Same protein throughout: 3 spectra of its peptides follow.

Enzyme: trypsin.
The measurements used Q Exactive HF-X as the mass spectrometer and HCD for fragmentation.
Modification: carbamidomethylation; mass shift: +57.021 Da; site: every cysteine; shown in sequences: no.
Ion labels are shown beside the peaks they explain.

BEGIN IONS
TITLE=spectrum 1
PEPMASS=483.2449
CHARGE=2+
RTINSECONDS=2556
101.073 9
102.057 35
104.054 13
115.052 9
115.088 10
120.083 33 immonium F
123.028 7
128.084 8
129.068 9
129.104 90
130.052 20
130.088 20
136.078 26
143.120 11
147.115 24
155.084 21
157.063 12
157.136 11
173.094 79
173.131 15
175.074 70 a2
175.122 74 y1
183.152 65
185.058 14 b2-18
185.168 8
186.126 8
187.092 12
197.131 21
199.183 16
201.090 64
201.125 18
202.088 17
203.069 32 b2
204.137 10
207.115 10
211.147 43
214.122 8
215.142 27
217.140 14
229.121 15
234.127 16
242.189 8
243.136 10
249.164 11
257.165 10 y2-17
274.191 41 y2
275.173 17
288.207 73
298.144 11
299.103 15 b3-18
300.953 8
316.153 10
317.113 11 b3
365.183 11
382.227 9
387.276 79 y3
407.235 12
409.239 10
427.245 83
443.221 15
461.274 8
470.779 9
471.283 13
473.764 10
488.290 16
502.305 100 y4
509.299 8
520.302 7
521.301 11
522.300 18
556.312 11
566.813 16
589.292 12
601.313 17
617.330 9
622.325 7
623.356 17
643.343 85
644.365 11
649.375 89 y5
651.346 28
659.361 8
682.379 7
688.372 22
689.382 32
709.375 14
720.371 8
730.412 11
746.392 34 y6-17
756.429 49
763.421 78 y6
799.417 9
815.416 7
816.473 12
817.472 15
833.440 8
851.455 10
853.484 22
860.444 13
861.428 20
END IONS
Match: DSNFDIVR
Probability correct: 0.99
Other possibilities: -
Probable co-eluting peptide: LPISIHMR, 2+, precursor 483.79. Ions: b2 at 211.147; y3 at 443.221; y4 at 556.312; y5 at 643.343; y6 at 756.429; y7 at 853.484

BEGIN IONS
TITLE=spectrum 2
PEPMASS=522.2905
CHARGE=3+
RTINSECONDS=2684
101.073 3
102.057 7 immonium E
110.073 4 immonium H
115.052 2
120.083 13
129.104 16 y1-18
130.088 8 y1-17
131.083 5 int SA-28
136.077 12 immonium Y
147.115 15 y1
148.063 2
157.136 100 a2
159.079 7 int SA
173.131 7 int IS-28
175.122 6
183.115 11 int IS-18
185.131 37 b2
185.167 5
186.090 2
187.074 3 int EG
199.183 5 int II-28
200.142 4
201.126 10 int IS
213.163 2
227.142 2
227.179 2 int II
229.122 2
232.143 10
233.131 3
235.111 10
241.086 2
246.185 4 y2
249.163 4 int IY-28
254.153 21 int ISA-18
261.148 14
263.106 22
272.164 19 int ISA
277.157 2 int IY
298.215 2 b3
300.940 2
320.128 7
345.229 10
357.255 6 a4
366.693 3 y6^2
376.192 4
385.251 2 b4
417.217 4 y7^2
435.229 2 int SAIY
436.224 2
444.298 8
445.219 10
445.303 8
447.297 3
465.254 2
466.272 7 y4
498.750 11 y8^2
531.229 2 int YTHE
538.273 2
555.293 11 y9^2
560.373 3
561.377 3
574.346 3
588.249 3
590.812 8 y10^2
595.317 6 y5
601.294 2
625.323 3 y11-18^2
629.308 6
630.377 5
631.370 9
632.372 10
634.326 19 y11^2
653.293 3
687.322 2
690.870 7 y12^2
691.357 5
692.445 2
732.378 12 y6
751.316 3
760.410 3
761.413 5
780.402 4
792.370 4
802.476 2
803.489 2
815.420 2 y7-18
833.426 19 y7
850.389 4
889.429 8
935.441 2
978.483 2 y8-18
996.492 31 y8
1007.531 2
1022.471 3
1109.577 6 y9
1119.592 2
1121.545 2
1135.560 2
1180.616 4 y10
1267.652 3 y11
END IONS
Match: AIISAIYTHEGYVK
Probability correct: 0.99
Other possibilities: -

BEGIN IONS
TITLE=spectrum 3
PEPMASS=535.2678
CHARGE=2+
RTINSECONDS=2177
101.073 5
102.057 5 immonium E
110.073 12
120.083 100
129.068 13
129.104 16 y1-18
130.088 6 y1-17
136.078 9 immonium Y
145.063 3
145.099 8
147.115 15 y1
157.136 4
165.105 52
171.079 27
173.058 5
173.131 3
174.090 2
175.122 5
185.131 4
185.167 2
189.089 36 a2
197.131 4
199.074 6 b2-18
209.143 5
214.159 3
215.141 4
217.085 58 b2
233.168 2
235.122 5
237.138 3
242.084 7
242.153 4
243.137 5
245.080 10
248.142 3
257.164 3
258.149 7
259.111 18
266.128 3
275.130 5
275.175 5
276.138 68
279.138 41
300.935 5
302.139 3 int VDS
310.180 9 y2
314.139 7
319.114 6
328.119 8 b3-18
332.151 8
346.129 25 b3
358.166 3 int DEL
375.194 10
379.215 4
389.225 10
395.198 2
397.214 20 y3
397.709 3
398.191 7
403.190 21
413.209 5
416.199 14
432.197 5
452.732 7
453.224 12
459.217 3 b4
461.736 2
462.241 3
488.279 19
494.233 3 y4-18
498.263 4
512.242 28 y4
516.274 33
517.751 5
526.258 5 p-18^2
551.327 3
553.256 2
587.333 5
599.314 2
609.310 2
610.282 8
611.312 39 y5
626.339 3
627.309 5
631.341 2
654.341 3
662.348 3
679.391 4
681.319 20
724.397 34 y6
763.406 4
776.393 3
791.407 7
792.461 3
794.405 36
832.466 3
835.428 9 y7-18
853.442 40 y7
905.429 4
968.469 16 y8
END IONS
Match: TDELVDSYK
Probability correct: 0.90
Other possibilities: -

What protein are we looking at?
Phosphate/phosphite/phosphonate ABC transporter substrate-binding protein (RAK27_07230, A0AAW9JT57, Carnobacterium maltaromaticum).

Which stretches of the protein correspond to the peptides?
TDELVDSYK (131-139), AIISAIYTHEGYVK (278-291), DSNFDIVR (294-301).

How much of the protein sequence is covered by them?
Coverage 10% (31/309 residues).